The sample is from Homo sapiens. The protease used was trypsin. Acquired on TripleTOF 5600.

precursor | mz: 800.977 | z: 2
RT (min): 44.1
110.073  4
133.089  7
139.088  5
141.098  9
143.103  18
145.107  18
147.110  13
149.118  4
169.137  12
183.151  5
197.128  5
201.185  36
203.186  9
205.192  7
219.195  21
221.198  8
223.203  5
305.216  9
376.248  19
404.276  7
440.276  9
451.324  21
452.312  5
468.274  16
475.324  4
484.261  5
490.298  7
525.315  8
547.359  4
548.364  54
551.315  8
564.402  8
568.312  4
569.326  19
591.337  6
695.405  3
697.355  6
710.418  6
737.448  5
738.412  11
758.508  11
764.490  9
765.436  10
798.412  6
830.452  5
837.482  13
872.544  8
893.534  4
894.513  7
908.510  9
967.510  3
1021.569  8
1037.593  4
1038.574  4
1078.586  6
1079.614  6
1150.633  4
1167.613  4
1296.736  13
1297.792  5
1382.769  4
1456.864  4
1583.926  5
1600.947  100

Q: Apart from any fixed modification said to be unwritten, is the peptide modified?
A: Yes, an iTRAQ 8-plex tag on the N-terminus and an iTRAQ 8-plex tag on K9.

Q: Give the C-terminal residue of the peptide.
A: Lysine, symbol K.

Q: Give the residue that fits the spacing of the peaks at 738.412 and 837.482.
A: The spacing comes out at 99.070. That corresponds to valine (V), residue mass 99.068.

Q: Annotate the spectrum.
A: 305.216 intact tag | 376.248 b1 | 451.324 y1 | 490.298 b2 | 564.402 y2 | 591.337 b3 | 710.418 a4 | 738.412 b4 | 764.490 y4 | 837.482 b5 | 908.510 b6 | 1150.633 b8 | 1600.947 precursor

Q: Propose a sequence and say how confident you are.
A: [+304.2054]-ANTFVAELK[+304.2054] [confident, 99%]

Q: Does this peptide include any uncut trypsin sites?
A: There are none.

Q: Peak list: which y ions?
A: y1, y2 and y4.

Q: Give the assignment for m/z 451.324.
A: Peak m/z 451.324 -> y1: the last residue (K), charge 1+.

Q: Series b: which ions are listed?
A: b1, b2, b3, b4, b5, b6 and b8.